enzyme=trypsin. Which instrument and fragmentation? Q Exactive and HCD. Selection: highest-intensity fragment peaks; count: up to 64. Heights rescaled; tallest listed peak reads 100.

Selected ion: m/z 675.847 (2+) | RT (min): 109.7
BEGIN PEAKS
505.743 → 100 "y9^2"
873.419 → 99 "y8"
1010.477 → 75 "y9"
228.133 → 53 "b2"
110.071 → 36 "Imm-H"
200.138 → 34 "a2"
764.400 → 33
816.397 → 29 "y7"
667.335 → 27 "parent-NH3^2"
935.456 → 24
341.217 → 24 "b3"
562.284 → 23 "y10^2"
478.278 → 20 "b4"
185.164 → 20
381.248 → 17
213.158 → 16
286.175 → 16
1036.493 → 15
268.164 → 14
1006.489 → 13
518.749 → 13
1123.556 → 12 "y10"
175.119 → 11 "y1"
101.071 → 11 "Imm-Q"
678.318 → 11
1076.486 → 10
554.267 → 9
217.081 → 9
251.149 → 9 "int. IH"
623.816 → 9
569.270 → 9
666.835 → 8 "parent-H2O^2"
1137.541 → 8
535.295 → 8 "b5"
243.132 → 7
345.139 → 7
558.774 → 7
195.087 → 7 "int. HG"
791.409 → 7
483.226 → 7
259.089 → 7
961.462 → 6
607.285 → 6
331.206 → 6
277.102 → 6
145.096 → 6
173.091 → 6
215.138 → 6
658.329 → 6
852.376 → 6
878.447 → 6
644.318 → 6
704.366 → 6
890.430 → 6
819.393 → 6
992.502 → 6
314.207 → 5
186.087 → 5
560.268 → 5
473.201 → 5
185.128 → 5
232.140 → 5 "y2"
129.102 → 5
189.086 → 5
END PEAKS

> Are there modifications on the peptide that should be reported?
Nope.

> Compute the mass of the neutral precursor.
1349.679 Da, calculated as (m/z − 1.00728) × 2.

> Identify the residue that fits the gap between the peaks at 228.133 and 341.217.
The residue mass of leucine or isoleucine (L/I) is 113.084, which matches the gap of 113.084.

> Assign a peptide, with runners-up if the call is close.
NLIHGPMQDLGR, probability 99%

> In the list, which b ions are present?
b2, b3, b4 and b5.

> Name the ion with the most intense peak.
The peak at m/z 505.743 comes from y9^2, that is, the last 9 residues (HGPMQDLGR), charge 2+.

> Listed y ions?
y1, y2, y7, y8, y9 and y10.